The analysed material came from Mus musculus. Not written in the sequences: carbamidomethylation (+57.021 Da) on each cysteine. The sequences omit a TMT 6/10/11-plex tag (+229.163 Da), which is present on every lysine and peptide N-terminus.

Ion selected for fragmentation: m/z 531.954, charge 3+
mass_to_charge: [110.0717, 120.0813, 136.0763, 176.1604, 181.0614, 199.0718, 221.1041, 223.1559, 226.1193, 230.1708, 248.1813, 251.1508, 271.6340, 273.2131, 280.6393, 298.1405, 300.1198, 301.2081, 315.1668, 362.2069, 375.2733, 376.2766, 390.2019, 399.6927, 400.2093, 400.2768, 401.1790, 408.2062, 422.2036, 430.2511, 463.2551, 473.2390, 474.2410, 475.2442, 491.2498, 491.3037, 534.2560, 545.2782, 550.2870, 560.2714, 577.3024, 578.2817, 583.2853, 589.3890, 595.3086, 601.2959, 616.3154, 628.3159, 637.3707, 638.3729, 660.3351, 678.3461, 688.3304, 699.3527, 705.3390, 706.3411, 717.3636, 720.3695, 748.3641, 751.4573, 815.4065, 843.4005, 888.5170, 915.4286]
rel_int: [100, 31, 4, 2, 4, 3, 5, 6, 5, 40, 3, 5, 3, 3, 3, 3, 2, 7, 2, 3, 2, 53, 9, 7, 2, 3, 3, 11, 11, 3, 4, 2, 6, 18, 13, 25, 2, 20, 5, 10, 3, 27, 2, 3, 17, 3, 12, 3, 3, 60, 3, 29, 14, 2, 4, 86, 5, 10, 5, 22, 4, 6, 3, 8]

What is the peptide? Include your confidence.
CTSQHLFN(deam)K (99%)

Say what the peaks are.
H immonium = 110.0717, F immonium = 120.0813, int HL-CO = 223.1559, intact tag = 230.1708, int HL = 251.1508, a1 = 362.2069, y1 = 376.2766, b1 = 390.2019, b5 2+ = 422.2036, a2 = 463.2551, b2-H2O = 473.2390, b2 = 491.2498, y2 = 491.3037, a3 = 550.2870, b3-H2O = 560.2714, b3 = 578.2817, y3 = 638.3729, a4 = 678.3461, b4-H2O = 688.3304, b4 = 706.3411, y4 = 751.4573, a5 = 815.4065, b5 = 843.4005, y5 = 888.5170